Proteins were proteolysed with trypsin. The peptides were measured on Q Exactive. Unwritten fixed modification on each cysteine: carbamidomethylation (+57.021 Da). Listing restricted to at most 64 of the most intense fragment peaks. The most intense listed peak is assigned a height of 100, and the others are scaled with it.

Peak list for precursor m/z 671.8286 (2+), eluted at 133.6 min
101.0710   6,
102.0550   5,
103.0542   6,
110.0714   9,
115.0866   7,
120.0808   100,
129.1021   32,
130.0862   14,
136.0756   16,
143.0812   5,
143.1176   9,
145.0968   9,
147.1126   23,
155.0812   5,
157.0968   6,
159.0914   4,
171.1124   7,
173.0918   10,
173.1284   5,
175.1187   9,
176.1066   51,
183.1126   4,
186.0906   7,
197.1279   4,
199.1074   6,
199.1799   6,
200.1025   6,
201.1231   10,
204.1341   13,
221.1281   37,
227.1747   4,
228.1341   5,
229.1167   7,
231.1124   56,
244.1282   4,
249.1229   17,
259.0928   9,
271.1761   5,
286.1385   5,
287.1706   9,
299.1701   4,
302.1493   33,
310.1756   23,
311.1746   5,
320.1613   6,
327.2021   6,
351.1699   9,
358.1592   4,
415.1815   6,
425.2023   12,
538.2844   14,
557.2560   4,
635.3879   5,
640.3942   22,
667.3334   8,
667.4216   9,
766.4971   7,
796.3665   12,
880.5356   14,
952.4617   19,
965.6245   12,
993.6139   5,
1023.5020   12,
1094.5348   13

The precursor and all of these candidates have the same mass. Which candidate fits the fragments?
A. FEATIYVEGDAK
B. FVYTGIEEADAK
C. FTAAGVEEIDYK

C, peptide FTAAGVEEIDYK. Series b and y, matched ions: 1 for A, 1 for B and 11 for C.

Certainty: very high
Peaks accounted for:
102.0550	Imm-E
115.0866	internal AA-CO
120.0808	Imm-F
129.1021	y1-H2O+
130.0862	y1-NH3+
136.0756	Imm-Y
143.0812	internal AA
145.0968	internal TA-CO
147.1126	y1+
155.0812	internal TA-H2O
157.0968	internal GV
173.0918	internal TA
200.1025	internal AAG
201.1231	internal VE-CO
221.1281	a2+
228.1341	internal AGV
229.1167	internal VE
231.1124	b2-H2O+
244.1282	internal TAA
249.1229	b2+
259.0928	internal EE
286.1385	internal GVE
299.1701	internal AAGV
302.1493	b3-H2O+
310.1756	y2+
320.1613	b3+
358.1592	internal VEE
415.1815	internal GVEE
425.2023	y3+
538.2844	y4+
667.3334	y5+
796.3665	y6+
952.4617	y8+
1023.5020	y9+
1094.5348	y10+
Further peaks fit a co-eluting peptide: GRLNLLVNIM[+15.9949]GK (2+), giving y2+ 204.1341, y3+ 351.1699, b6+ 667.4216, b7+ 766.4971, b8+ 880.5356, b9+ 993.6139